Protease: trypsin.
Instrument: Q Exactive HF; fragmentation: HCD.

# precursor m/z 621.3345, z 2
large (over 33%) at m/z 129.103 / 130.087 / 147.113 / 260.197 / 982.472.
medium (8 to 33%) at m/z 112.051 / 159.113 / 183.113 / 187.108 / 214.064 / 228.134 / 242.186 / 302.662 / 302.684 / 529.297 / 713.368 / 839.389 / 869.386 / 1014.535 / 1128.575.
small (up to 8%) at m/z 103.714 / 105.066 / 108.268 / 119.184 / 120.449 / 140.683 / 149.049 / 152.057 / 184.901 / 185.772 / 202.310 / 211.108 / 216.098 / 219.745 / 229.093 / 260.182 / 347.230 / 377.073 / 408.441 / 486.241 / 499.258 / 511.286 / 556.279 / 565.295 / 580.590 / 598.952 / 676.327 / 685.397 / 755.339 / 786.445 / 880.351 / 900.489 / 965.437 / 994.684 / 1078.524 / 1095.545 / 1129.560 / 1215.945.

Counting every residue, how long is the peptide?
11 residues.

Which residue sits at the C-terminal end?
Lysine, written K.

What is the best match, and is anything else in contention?
INNNTRPGDLK (almost certain, 99%)

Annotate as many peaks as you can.
129.103  y(1)-H2O
130.087  y(1)-NH3
147.113  y(1)
211.108  b(2)-NH3
216.098  int. NT
228.134  b(2)
229.093  int. NN
242.186  y(2)-H2O
260.197  y(2)
486.241  int. NNTR
499.258  y(9)-NH3(2+)
511.286  y(5)-H2O
529.297  y(5)
556.279  y(10)-NH3(2+)
685.397  y(6)
713.368  b(6)
786.445  y(7)
900.489  y(8)
965.437  b(9)-NH3
982.472  b(9)
1014.535  y(9)
1078.524  b(10)-NH3
1095.545  b(10)
1128.575  y(10)

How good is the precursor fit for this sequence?
Since the calculated m/z is 621.3335, the error works out to +1.6 ppm.

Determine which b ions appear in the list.
b2, b6, b9 and b10.

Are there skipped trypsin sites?
No site was missed.

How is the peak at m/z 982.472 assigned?
m/z 982.472, ion b(9), the first 9 residues (INNNTRPGD), charge 1+.